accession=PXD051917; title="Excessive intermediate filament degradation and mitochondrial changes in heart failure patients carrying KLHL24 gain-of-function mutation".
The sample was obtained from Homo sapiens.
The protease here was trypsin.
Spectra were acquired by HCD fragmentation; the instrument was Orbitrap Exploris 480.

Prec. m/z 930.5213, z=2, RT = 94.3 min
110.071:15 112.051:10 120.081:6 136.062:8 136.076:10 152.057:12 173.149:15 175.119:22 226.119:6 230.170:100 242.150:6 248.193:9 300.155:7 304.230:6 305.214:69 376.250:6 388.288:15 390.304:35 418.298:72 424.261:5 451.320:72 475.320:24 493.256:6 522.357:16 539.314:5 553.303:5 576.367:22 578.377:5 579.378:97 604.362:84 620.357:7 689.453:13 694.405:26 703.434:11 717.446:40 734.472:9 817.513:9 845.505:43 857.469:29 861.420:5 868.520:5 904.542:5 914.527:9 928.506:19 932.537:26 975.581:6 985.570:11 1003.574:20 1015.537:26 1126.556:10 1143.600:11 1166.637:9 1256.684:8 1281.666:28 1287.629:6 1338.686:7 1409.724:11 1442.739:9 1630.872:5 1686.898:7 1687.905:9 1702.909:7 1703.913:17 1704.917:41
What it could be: {"(tmtpro)-LGELQSAYDGAK(tmtpro)": 0.99}
Chemical formula: C70[13C]14H136N16[15N]4O26
Calculated mass: 1859.0286 Da
Intensity explained: 69%
Bonds covered: 11 of 11
Protein's organism: Homo sapiens
Measured neutral mass: 1859.028 Da
Order not shown by the fragments: none
Peak annotations:
* 136.076 = immonium Y
* 242.150 = int(LQ)
* 300.155 = int(GEL)
* 305.214 = whole tag
* 390.304 = a1
* 418.298 = b1
* 451.320 = y1
* 475.320 = b2
* 522.357 = y2
* 576.367 = a3
* 579.378 = y3
* 604.362 = b3
* 689.453 = a4
* 694.405 = y4
* 717.446 = b4
* 817.513 = a5
* 845.505 = b5
* 857.469 = y5
* 904.542 = a6
* 914.527 = b6-H2O
* 928.506 = y6
* 932.537 = b6
* 975.581 = a7
* 985.570 = b7-H2O
* 1003.574 = b7
* 1015.537 = y7
* 1143.600 = y8
* 1166.637 = b8
* 1256.684 = y9
* 1281.666 = b9
* 1338.686 = b10
* 1409.724 = b11
* 1442.739 = y11